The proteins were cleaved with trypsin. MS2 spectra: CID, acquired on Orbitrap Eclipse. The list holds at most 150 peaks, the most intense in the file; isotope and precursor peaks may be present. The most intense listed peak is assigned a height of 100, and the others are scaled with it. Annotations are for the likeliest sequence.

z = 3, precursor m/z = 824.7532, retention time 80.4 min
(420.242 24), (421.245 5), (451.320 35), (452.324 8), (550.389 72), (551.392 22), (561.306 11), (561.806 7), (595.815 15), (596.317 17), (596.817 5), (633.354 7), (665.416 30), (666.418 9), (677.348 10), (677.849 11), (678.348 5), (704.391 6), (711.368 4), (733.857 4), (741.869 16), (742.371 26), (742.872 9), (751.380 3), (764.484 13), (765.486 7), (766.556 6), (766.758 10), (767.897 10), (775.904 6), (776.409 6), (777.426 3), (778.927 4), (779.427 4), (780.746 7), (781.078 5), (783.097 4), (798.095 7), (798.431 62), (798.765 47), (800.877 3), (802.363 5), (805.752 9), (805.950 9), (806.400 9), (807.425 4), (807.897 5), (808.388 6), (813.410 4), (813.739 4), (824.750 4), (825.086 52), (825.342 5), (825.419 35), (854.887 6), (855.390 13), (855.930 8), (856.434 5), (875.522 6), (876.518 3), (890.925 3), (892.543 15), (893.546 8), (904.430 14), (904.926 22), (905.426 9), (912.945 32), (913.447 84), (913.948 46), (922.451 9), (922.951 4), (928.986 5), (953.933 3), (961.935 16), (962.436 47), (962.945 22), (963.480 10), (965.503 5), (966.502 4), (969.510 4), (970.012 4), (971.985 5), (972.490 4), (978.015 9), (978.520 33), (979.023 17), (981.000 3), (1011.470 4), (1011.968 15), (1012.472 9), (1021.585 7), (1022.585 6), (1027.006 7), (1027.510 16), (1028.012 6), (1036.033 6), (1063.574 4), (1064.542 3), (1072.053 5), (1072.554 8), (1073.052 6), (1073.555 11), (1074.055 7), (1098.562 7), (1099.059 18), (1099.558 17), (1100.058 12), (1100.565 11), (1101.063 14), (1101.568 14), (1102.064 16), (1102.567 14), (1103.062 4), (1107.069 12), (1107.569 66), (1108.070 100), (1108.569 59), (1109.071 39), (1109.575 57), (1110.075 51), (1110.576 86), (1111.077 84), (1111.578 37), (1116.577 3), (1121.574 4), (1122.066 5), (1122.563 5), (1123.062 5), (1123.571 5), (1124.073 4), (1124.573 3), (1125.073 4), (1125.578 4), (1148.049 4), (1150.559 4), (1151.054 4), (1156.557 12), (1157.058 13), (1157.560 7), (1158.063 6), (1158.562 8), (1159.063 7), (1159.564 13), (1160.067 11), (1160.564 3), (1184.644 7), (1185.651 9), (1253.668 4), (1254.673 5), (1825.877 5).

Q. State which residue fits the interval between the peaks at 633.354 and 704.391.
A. A gap of 71.037 fits alanine (A), residue mass 71.037.

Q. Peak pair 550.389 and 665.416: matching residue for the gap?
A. Measured gap 115.027 versus residue mass 115.027: a match to aspartate (D).

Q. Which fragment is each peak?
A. 420.24 = b1 | 421.25 = b1 iso1 | 451.32 = y1 | 452.32 = y1 iso1 | 550.39 = y2 | 551.39 = y2 iso1 | 561.31 = b7^2 | 561.81 = b7^2 iso1 | 595.82 = b8-98^2 | 596.32 = b8-98^2 iso1 | 596.82 = b8-98^2 iso2 | 633.35 = b3 | 665.42 = y3 | 666.42 = y3 iso1 | 677.35 = b9-98^2 | 677.85 = b9-98^2 iso1 | 678.35 = b9-98^2 iso2 | 704.39 = b4 | 741.87 = b10-98^2 | 742.37 = b10-98^2 iso1 | 742.87 = b10-98^2 iso2 | 764.48 = y4 | 765.49 = y4 iso1 | 778.93 = y10-98^2 | 779.43 = y10-98^2 iso1 | 824.75 = precursor^3 | 854.89 = b11^2 | 855.39 = b11^2 iso1 | 875.52 = y5-17 | 876.52 = y5-17 iso1 | 892.54 = y5 | 893.55 = y5 iso1 | 912.95 = b13-98^2 | 961.94 = b13^2 | 965.50 = b6 | 966.50 = b6 iso1 | 978.02 = y14-98^2 | 1011.47 = b14^2 | 1021.59 = y6 | 1022.59 = y6 iso1 | 1027.01 = y14^2 | 1027.51 = y14^2 iso1 | 1028.01 = y14^2 iso2 | 1184.64 = y7 | 1185.65 = y7 iso1 | 1253.67 = y8-98 | 1254.67 = y8-98 iso1

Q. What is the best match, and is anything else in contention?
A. [TMTpro]-DVNANFRS[Phospho]YEQVDVK[TMTpro]
Estimated confidence: 99%